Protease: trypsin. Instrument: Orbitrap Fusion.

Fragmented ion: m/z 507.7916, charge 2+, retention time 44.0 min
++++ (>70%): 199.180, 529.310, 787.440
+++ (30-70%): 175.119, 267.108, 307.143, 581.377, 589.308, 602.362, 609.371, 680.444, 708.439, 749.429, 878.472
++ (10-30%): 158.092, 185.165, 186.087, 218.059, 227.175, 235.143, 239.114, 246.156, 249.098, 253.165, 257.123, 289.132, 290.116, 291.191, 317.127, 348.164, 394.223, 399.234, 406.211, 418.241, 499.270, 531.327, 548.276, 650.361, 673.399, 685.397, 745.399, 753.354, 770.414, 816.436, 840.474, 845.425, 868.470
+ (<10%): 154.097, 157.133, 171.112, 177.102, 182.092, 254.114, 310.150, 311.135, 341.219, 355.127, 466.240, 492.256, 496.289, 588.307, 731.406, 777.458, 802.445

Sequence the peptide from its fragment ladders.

With m/z 507.7916 and charge 2+, the precursor has a neutral mass of 1013.569 Da.

The b-ion series, read from the N-terminus, with a start of 1.007 (one proton):
b? 399.234: +398.227 = an unread stretch
b? 496.289: +97.055 = P
b? 609.371: +113.082 = L/I
b? 708.439: +99.068 = V
b? 868.470: +160.031 = C(+57.02)
Taking water and the last b ion from MH+ leaves 128.10 = K

From these steps alone: <gap 398.227>PLVC(cam)K. Read L as L or I.

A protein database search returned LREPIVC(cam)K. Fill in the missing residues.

- LRE: calculated 398.228, observed 398.227
Total: 1013.569 Da calculated, 1013.569 Da from the precursor.

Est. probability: 99%
Fragment ions: 307.143 is y2, 708.439 is b6, 680.444 is a6, 609.371 is b5, 581.377 is a5, 289.132 is y2-H2O, 399.234 is b3, 253.165 is b2-NH3, 868.470 is b7, 840.474 is a7, 290.116 is y2-NH3, 406.211 is y3, 496.289 is b4
Probable co-eluting peptide: LINAAIKDR, 2+, precursor 507.31. Ions: 175.119 is y1, 227.175 is b2, 341.219 is b3, 418.241 is y3, 531.327 is y4, 602.362 is y5, 673.399 is y6, 787.440 is y7